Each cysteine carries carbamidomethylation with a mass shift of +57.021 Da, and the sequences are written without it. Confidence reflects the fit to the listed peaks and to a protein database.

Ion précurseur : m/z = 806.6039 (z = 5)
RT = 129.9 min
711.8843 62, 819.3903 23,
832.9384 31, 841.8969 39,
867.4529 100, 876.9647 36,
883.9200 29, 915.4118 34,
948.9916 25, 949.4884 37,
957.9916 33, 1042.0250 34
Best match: RTVALSGLDTLSHALESYVSVM[Oxidation]ASDFTRPWSM[Oxidation]EAIR, probability 60%; else something else, probability 40%
Annotated peaks:
711.8843	b14++
832.9384	b16++
841.8969	y14++
867.4529	b17-H2O++
915.4118	y15++
948.9916	b18-H2O++
949.4884	b18-NH3++
957.9916	b18++
1042.0250	b20-H2O++

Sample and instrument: The sample under study is from Streptococcus mutans serotype C. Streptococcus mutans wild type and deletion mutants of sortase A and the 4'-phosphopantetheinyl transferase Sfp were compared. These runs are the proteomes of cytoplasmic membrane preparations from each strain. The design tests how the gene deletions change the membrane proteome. Recorded for this sample: material: cytoplasmic membrane; medium: Terleckyj defined medium; genotype: sfp deletion. Enzymatic digestion was performed using trypsin. These spectra were measured on Q Exactive HF.